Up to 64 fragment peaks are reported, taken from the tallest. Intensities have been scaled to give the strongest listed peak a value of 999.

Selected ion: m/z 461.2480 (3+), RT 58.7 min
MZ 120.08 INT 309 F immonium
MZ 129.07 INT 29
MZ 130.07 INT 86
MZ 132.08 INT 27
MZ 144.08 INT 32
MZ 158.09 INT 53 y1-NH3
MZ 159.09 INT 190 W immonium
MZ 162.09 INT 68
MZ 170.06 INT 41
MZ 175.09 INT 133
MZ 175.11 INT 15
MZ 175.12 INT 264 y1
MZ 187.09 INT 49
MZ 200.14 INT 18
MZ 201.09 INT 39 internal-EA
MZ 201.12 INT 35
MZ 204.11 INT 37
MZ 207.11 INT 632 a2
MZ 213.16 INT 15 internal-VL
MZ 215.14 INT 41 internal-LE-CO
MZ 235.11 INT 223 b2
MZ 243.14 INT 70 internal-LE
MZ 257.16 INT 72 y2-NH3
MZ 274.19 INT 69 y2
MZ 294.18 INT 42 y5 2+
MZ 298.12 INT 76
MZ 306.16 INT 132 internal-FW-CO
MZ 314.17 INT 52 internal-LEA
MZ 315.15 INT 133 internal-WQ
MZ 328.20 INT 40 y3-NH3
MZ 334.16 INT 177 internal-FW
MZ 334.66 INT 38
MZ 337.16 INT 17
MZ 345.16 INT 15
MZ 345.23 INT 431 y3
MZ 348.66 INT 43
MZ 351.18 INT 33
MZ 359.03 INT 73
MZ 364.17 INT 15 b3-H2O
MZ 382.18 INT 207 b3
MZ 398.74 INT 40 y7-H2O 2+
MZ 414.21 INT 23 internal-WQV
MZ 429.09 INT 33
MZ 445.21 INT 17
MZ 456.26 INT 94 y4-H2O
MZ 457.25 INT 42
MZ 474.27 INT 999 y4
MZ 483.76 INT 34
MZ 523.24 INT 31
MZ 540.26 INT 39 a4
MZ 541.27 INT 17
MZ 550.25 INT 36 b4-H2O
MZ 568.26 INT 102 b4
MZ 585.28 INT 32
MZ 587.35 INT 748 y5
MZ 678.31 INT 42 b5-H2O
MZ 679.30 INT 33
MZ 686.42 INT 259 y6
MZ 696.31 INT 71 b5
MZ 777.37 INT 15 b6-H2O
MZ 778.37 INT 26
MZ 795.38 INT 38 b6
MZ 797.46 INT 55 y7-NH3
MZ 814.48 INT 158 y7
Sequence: SFFWQVLEAVR 0.99
Elemental formula: C67H96N16O16
Calculated monoisotopic mass: 1380.7190 Da
Precursor error: +2.3 ppm
Matched intensity: 84%
Bonds covered: 9 of 10
From protein: Serine/threonine-protein kinase pim-1 (PIM1, P11309)
Position in protein: 146-156
Order taken from the database: S1-F2

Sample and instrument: The sample derives from Homo sapiens. Peptides were produced with trypsin as the protease. Frag. method: HCD.